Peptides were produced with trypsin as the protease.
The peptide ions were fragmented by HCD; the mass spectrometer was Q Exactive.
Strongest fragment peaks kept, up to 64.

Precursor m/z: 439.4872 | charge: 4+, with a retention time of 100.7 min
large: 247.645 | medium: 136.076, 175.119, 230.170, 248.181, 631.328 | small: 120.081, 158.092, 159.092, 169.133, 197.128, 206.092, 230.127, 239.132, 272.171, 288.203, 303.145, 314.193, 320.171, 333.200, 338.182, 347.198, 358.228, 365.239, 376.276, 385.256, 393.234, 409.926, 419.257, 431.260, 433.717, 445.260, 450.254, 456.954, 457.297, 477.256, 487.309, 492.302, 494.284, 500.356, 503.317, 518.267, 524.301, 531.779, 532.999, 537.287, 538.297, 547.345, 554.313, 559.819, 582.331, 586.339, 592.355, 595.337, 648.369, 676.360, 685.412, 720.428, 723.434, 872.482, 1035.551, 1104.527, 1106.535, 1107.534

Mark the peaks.
ion	m/z
y1 +R	175.119
y3 +YR	494.284
y3²⁺	247.645
y6²⁺ +WAD	433.717
y8²⁺ +PV	531.779
b1 +[TMT6plex]-Y	393.234
b2 +G	450.254
b3 +S	537.287
b4²⁺ +R	347.198
b6²⁺ +PV	445.260
b7²⁺ +W	538.297
b9²⁺ +AD	631.328
y1-NH3	158.092
y2-NH3	314.193
y3-NH3	477.256
y3-NH3²⁺	239.132
b4-NH3	676.360
b6-NH3	872.482
a1	365.239
internal PV-CO	169.133
internal PV	197.128
internal YR	320.171
imm Y	136.076
imm W	159.092
cleaved tag	230.170

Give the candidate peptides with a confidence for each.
{"[TMT6plex]-YGSRPVWADYRR": "99%"}